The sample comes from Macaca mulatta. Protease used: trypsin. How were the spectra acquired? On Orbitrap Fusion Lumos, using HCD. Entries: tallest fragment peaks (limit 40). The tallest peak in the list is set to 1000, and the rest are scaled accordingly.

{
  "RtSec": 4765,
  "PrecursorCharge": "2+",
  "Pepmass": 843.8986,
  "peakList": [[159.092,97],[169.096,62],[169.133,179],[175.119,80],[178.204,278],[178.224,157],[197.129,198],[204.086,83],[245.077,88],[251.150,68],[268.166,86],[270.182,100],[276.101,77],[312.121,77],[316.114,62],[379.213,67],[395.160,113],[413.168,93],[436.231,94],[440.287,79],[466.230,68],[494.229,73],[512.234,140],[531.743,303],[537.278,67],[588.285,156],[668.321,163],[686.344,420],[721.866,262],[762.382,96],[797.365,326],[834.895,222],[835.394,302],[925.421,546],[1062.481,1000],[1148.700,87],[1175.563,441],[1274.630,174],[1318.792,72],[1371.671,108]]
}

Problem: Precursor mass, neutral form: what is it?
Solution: 1685.783 Da, obtained as 2 × (m/z − 1.00728).

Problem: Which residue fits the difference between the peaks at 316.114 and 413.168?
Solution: A gap of 97.054 fits proline (P), residue mass 97.053.

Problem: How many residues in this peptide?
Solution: Residues: 15.

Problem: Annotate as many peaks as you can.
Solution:
175.119 → y1
379.213 → y3
436.231 → y4
537.278 → y5
668.321 → y6
797.365 → y7
925.421 → y8
1062.481 → y9
531.743 → y9^2
1175.563 → y10
588.285 → y10^2
1274.630 → y11
1371.671 → y12
686.344 → y12^2
721.866 → y13^2
245.077 → b2
316.114 → b3
413.168 → b4
512.234 → b5
762.382 → b7
395.160 → b4-H2O
494.229 → b5-H2O
834.895 → precursor-H2O^2
835.394 → precursor-NH3^2
169.096 → int. AP
169.133 → int. PV-CO
197.129 → int. PV
251.150 → int. IH
268.166 → int. APV

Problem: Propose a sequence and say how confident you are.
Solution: EDAPVIHQEMTGGFR (confident, 99%)

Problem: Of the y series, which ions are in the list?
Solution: y1, y3, y4, y5, y6, y7, y8, y9, y10, y11, y12 and y13.